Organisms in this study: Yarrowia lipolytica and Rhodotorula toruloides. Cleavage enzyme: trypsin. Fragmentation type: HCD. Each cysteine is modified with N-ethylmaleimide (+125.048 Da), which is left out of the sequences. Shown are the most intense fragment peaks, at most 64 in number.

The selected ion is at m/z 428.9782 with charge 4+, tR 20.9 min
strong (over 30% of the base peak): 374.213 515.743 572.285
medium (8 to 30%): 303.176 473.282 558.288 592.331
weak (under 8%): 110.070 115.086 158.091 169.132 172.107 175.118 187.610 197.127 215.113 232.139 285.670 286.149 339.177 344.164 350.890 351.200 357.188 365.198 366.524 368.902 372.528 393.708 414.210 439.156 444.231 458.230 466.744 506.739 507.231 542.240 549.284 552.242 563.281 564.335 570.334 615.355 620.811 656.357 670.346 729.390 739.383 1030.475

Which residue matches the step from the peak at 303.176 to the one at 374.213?
Delta = 71.037; match: alanine (A) (residue mass 71.037).

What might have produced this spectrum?
1. VRAQHHGEDLPVAAGR, secure

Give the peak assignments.
175.118	y1
232.139	y2
303.176	y3
374.213	y4
187.610	y4^2
473.282	y5
570.334	y6
285.670	y6^2
592.331	b5
729.390	b6
365.198	b6^2
393.708	b7^2
458.230	b8^2
1030.475	b9
515.743	b9^2
344.164	b9^3
572.285	b10^2
620.811	b11^2
414.210	b11^3
670.346	b12^2
158.091	y1-NH3
215.113	y2-NH3
286.149	y3-NH3
357.188	y4-NH3
506.739	b9-H2O^2
507.231	b9-NH3^2
563.281	b10-H2O^2
564.335	a5
169.132	int(PV-CO)
197.127	int(PV)
439.156	int(HGED)
110.070	imm. H

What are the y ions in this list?
y1, y2, y3, y4, y5 and y6.

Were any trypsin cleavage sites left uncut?
1, C-terminal to R2.